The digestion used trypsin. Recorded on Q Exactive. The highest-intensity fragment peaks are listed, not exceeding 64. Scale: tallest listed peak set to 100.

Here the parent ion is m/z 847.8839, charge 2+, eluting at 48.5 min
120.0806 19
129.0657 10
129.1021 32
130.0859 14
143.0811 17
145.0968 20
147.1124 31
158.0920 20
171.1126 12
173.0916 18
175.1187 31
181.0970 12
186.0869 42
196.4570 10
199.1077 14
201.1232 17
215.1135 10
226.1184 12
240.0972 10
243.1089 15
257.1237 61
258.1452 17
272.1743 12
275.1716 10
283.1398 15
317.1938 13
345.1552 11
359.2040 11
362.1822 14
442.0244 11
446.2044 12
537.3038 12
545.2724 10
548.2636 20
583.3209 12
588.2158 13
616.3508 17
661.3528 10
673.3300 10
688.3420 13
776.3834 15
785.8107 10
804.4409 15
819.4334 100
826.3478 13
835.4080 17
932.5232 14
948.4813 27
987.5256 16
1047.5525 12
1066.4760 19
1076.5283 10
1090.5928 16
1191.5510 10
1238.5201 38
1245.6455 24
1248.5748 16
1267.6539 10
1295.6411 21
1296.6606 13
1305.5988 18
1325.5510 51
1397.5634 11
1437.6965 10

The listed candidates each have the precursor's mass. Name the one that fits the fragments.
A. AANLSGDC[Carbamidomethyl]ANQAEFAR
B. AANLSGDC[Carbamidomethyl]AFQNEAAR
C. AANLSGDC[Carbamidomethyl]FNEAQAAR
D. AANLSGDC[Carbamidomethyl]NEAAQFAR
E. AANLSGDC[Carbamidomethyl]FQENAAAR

The answer is B. Matching the b and y ions to the spectrum gives 7 for A, 9 for B, 7 for C, 6 for D and 7 for E.

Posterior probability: 99%
Interpreted peaks: 257.1237 -> b3; 1325.5510 -> y12; 1238.5201 -> y11; 175.1187 -> y1; 158.0920 -> y1-NH3; 120.0806 -> F immonium; 1066.4760 -> y9; 835.4080 -> y7; 143.0811 -> b2; 258.1452 -> int(LSG); 688.3420 -> y6; 317.1938 -> y3; 240.0972 -> b3-NH3
Probable second peptide in the scan: NAAGC[Carbamidomethyl]EGTIPANYVQK/2 at m/z 846.90, with 147.1124 -> y1; 186.0869 -> b2; 275.1716 -> y2; 537.3038 -> y4; 819.4334 -> y7; 932.5232 -> y8; 1090.5928 -> y10